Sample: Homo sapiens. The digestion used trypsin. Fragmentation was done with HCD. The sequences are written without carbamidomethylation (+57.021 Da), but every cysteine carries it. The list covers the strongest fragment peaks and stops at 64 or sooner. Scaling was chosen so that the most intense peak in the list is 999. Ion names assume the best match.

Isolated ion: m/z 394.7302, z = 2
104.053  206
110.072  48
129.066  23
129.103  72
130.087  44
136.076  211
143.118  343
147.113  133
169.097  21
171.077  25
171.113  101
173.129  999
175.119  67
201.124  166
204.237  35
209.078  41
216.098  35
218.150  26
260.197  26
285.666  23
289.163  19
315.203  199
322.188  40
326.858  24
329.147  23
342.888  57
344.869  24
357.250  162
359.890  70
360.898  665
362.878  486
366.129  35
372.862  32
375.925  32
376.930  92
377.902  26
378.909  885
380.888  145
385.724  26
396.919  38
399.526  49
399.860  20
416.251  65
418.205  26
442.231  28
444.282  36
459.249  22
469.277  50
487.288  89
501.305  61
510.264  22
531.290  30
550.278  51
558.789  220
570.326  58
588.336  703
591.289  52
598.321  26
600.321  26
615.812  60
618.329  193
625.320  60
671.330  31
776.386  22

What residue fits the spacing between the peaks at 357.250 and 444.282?
The difference is 87.032, which corresponds to serine (S), residue mass 87.032.

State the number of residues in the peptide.
8 residues.

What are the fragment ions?
147.113 y1, 260.197 y2, 357.250 y3, 444.282 y4, 501.305 y5, 588.336 y6, 201.124 b2, 129.103 y1-H2O, 130.087 y1-NH3, 570.326 y6-H2O, 285.666 y6-H2O 2+, 173.129 a2, 385.724 p-H2O 2+, 329.147 int. SGSP

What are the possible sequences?
SLSGSPLK - 0.99
Probably co-isolated: GLMATPAK [z=2] - 171.113 b2, 218.150 y2, 315.203 y3, 416.251 y4, 487.288 y5, 618.329 y6